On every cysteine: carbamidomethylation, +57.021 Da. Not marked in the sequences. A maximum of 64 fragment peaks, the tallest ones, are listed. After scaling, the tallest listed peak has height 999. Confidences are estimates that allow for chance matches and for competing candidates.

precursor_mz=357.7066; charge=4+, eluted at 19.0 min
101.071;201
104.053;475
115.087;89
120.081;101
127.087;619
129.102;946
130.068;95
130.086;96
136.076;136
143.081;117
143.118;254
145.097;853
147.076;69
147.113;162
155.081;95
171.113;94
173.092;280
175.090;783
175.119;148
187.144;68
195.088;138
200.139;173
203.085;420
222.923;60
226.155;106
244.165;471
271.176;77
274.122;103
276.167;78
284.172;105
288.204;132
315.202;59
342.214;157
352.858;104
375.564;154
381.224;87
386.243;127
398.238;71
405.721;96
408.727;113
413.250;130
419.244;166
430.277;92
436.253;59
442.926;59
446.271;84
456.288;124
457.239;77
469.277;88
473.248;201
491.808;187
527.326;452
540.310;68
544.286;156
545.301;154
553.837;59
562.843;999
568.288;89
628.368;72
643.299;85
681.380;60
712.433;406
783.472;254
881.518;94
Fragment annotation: 562.843 (y(12)++), 129.102 (y(1)-H2O+), 145.097 (a(2)+), 175.090 (AM-CO internal), 104.053 (imm(M)), 244.165 (y(2)+), 527.326 (y(11)++), 203.085 (AM internal), 712.433 (y(7)+), 173.092 (b(2)+), 783.472 (y(8)+), 491.808 (y(10)++), 200.139 (AK internal), 419.244 (y(13)+++), 147.113 (y(1)+), 342.214 (AAAK internal), 375.564 (y(12)+++), 386.243 (y(4)+), 456.288 (y(9)++), 143.081 (AA internal), 226.155 (y(2)-H2O+), 274.122 (AMA internal), 130.086 (y(1)-NH3+), 155.081 (b(2)-H2O+), 115.087 (AA-CO internal), 469.277 (PTKAA internal), 271.176 (AAK internal), 628.368 (y(13)++), 398.238 (KAPT internal), 315.202 (y(3)+), 442.926 (y(14)+++), 553.837 (y(12)-H2O++)
Ranking:
* TAMAAAKAPTKAAPK	very high
Chemical formula: C62H110N18O18S; Theoretical neutral mass: 1426.7966 Da; Share of listed intensity explained: 68%; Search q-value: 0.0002; From protein: Large ribosomal subunit protein eL24 (RPL24, P83731); Measured neutral mass: 1426.797 Da; Stretches of unproven order: P9-K11

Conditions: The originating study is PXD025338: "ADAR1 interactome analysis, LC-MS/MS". Material from Homo sapiens was analysed. Peptides were produced with trypsin as the protease. The measurements used Q Exactive as the mass spectrometer and HCD for fragmentation.